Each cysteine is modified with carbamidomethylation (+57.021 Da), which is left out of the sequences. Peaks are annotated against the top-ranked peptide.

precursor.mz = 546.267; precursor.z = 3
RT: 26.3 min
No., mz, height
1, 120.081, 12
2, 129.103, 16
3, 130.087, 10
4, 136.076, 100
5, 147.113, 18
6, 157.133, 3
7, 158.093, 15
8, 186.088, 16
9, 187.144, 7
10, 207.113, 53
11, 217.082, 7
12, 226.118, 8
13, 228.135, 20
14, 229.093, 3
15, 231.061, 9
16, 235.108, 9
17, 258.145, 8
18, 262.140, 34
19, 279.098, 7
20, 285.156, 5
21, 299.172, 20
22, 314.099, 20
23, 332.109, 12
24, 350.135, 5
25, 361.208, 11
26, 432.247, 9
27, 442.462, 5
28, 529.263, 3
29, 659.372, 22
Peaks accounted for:
* 147.113 = y(1) +K
* 262.140 = y(2) +D
* 361.208 = y(3) +V
* 432.247 = y(4) +A
* 659.372 = y(6) +LN
* 235.108 = b(2) +AY
* 350.135 = b(3) +D
* 129.103 = y(1)-18
* 130.087 = y(1)-17
* 529.263 = y(5)-17
* 207.113 = a(2)
* 158.093 = int. NA-28
* 186.088 = int. NA
* 217.082 = int. DT
* 228.135 = int. LN
* 229.093 = int. NN
* 231.061 = int. DD
* 279.098 = int. YD
* 285.156 = int. NAV
* 299.172 = int. NAL
* 314.099 = int. DDT-18
* 332.109 = int. DDT
* 136.076 = imm(Y)
Potential peptides:
1. AYDDTLNNALNAVDK	0.99
PTMs: none | Chemical formula: C69H109N19O27 | Intensity explained: 91% | Backbone bonds with an ion: 7 of 14

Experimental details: The proteins had been digested by trypsin. The spectra were recorded on Q Exactive.